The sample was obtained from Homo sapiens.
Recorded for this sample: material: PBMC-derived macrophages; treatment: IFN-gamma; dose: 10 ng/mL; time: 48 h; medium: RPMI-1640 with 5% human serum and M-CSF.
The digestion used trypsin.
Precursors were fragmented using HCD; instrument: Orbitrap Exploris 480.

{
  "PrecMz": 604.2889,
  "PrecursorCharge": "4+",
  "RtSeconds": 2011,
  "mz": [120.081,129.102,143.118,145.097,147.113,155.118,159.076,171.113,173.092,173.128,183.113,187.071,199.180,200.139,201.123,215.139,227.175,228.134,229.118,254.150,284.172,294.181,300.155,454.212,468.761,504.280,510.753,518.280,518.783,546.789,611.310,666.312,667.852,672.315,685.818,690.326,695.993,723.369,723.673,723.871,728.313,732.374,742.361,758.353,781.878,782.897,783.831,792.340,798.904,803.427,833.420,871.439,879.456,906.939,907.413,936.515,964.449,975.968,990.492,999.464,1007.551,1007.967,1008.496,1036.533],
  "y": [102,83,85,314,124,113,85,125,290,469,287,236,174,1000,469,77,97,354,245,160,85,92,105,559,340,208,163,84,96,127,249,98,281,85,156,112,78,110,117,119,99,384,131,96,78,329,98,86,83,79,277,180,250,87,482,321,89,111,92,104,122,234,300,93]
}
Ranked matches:
1. NLTASDM(ox)TTELEAFAHRPEHK (99%)
Calculated mass: 2413.1332 Da; Precursor mass error: -2.8 ppm; Explained intensity: 36%; Bond coverage: 14 of 20; Measured neutral mass: 2413.126 Da
Peak assignments: 147.113 y1, 284.172 y2, 803.427 y6, 546.789 y9 2+, 611.310 y10 2+, 667.852 y11 2+, 732.374 y12 2+, 782.897 y13 2+, 833.420 y14 2+, 906.939 y15 2+, 964.449 y16 2+, 1007.967 y17 2+, 672.315 y17 3+, 695.993 y18 3+, 228.134 b2, 129.102 y1-H2O, 723.369 y12-H2O 2+, 975.968 y17-CH4SO 2+, 999.464 y17-NH3 2+, 200.139 a2, 120.081 imm. F, 723.871 y12-H2O 2+ 13C